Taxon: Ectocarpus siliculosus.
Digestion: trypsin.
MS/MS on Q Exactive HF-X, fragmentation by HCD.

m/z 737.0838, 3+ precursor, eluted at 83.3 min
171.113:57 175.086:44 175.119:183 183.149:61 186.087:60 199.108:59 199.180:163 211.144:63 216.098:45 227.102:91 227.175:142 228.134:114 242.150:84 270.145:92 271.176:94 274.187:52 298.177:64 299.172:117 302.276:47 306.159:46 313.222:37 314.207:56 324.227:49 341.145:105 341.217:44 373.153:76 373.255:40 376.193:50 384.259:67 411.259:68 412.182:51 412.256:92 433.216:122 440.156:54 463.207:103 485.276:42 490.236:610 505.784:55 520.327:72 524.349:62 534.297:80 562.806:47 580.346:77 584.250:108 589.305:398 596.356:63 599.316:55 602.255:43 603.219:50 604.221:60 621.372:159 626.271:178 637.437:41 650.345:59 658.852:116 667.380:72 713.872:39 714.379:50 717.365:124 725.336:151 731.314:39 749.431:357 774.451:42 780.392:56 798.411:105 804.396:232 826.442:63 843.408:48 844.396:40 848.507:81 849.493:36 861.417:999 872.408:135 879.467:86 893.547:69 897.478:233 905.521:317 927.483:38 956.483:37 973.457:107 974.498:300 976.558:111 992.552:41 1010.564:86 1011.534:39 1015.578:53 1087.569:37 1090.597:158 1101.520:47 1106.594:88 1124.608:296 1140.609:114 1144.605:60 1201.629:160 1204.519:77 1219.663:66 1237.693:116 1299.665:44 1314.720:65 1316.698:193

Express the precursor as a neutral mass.
From (m/z − 1.00728) × 3 we get 2208.230 Da.

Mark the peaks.
175.119,y_1 +R
274.187,y_2 +V
373.255,y_3 +V
520.327,y_4 +F
621.372,y_5 +T
749.431,y_6 +Q
848.507,y_7 +V
905.521,y_8 +G
976.558,y_9 +A
1090.597,y_10 +N
1316.698,y_12 +PE
658.852,y_12^2
227.175,b_2 +LL
314.207,b_3 +S
411.259,b_4 +P
524.349,b_5 +I
637.437,b_6 +L
893.547,b_9 +GAQ
1201.629,y_11-H2O
1299.665,y_12-NH3
650.345,y_12-NH3^2
713.872,y_13-H2O^2
199.180,a_2
228.134,internal-AGV
242.150,internal-LGA
298.177,internal-LSP
324.227,internal-PIL
341.145,internal-PEN
412.182,internal-PENA
580.346,internal-PILGAQ
714.379,y_13-H2O^2+i

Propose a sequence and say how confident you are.
LLSPILGAQPENAGVQTFVVR
Estimated confidence: firm
Alternative assignments: none